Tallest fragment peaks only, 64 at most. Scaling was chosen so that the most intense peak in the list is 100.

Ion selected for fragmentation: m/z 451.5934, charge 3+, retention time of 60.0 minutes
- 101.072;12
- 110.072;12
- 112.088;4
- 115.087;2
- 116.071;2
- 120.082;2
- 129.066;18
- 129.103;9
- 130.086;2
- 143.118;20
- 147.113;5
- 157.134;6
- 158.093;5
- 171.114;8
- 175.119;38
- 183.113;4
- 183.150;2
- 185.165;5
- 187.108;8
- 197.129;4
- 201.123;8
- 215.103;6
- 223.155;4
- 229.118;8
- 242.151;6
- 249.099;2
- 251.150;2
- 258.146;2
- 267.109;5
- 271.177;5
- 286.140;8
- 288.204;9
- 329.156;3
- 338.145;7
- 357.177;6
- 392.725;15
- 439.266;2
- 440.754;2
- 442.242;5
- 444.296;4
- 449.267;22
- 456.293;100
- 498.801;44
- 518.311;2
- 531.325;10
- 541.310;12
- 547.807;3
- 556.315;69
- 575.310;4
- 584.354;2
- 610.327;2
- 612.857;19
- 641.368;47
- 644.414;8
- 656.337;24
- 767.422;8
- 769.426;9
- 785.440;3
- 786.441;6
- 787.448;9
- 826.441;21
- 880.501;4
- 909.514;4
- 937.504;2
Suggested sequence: AGLDVLGRDPALR, probability 0.99
Modifications: none
Formula: C58H101N19O18
Share of listed intensity explained: 72%
Bonds covered: 9 of 12
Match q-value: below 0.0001
Organism: Paracoccus denitrificans
Precursor neutral mass: 1351.758 Da
Residues whose order the peaks leave open: G7-D9, P10-A11
Assigned peaks:
| m/z | ion |
|---|---|
| 101.07 | a2 |
| 112.09 | imm(R-NH3) |
| 129.07 | b2 |
| 143.12 | internal-GL-CO |
| 158.09 | y1-NH3 |
| 171.11 | internal-GL |
| 175.12 | y1 |
| 187.11 | internal-DV-CO |
| 201.12 | internal-LD-CO |
| 215.10 | internal-DV |
| 229.12 | internal-LD |
| 242.15 | b3 |
| 271.18 | y2-NH3 |
| 286.14 | internal-GLD |
| 288.20 | y2 |
| 329.16 | internal-GRD |
| 357.18 | b4 |
| 392.73 | y7++ |
| 439.27 | y4-NH3 |
| 440.75 | y8-NH3++ |
| 442.24 | internal-LGRD |
| 449.27 | y8++ |
| 456.29 | y4 |
| 498.80 | y9++ |
| 547.81 | y10-NH3++ |
| 556.32 | y10++ |
| 612.86 | y11++ |
| 641.37 | y12++ |
| 767.42 | y7-NH3 |
| 880.50 | y8-NH3 |

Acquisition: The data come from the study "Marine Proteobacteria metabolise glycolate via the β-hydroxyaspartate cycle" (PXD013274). Origin (species): Paracoccus denitrificans PD1222. Recorded for this sample: strain: PD1222; material: cells; time: mid-exponential phase; extract: SDS lysate, tryptic peptides (SP3). The proteins were cleaved with trypsin. Spectrometer: Q Exactive.